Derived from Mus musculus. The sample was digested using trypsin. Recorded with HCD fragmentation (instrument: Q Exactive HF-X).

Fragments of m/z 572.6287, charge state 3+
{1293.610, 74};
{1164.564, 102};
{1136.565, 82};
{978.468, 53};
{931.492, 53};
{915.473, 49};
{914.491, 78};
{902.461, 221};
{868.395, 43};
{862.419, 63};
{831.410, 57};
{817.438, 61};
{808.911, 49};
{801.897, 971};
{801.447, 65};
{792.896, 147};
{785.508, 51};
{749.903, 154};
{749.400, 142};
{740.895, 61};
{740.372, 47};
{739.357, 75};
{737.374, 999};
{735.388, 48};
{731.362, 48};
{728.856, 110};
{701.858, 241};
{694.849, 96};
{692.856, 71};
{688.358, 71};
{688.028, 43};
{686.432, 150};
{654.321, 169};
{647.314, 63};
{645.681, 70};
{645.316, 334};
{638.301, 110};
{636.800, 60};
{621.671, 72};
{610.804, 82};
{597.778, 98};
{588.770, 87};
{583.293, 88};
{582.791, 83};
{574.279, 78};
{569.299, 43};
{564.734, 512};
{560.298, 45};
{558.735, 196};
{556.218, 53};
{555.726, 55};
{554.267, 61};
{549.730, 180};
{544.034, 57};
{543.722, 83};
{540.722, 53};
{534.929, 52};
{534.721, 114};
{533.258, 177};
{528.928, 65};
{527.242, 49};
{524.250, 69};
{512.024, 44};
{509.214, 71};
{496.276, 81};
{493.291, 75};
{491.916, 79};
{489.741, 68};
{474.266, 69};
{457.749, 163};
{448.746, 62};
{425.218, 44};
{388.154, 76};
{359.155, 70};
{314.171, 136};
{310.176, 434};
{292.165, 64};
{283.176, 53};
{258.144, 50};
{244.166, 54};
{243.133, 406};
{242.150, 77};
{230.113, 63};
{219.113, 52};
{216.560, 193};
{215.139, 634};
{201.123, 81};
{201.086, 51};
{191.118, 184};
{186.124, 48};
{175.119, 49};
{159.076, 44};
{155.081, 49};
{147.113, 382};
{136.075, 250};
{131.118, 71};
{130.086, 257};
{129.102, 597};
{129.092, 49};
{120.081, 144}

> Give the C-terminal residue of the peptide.
K = lysine.

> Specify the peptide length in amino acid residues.
It has 14 residues.

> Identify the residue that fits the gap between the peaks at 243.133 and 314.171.
The observed gap, 71.038, agrees with the residue mass of alanine (A), 71.037.

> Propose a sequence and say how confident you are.
#1 IEALQRHENESVYK, 99%

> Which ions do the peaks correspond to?
y1: 147.113
y2: 310.176
y4: 496.276
y6: 739.357
y10^2+: 645.316
y11^2+: 701.858
y12^2+: 737.374
y12^3+: 491.916
y13^2+: 801.897
b2: 243.133
b3: 314.171
b10^2+: 610.804
b11^2+: 654.321
y1-18: 129.102
y1-17: 130.086
y2-18: 292.165
y10-17^2+: 636.800
y11-18^2+: 692.856
y12-17^2+: 728.856
y13-18^2+: 792.896
b12-18^2+: 694.849
a2: 215.139
int(EA): 201.086
int(LQ): 242.150
imm(Y): 136.075